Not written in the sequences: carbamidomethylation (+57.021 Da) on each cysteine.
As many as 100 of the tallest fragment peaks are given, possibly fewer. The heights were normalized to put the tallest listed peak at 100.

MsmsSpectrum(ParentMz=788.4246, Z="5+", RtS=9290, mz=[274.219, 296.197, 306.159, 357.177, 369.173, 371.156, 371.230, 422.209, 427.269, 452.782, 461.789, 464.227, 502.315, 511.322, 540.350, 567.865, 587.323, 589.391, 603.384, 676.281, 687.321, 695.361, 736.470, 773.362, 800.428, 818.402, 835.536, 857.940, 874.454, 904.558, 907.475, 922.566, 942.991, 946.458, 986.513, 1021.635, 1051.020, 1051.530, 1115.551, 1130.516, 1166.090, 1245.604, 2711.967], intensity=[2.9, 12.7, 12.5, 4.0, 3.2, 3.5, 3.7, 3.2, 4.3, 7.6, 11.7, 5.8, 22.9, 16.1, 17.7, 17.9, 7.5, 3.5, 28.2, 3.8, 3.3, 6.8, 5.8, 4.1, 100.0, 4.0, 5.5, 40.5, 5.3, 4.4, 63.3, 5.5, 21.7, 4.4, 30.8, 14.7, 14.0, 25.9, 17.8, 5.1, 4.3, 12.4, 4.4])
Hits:
  LANKIPVVSVIAIMGTTEESAVDPLTDILELRNEMR | near certain, 99%
Formula: C171H293N45O56S2
Precursor mass error: -1.0 ppm
Share of listed intensity explained: 88%
Backbone bonds with an ion: 19 of 35
What each peak is: 800.428 [y_13++], 907.475 [y_15++], 857.940 [y_14++], 986.513 [y_17++], 603.384 [b_12++], 1051.530 [y_18++ iso1], 502.315 [b_10-H2O++], 942.991 [y_16++], 567.865 [b_11++], 1115.551 [y_19++], 540.350 [b_5], 511.322 [b_10++], 1021.635 [b_10], 1051.020 [y_18++], 296.197 [int(PVV)], 306.159 [y_2], 461.789 [b_9++], 452.782 [b_9-H2O++], 587.323 [y_9++], 695.361 [y_11++], 736.470 [b_7], 835.536 [b_8], 922.566 [b_9], 904.558 [b_9-H2O], 1166.090 [y_20++], 427.269 [b_4], 371.230 [int(SVIA)]

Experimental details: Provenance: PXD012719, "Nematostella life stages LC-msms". The sample under study is from Nematostella vectensis. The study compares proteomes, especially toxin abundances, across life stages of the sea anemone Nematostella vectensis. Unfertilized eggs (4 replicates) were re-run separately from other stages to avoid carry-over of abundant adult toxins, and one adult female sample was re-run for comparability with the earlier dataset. Enzyme used for proteolysis: trypsin. Measured on Q Exactive (HCD).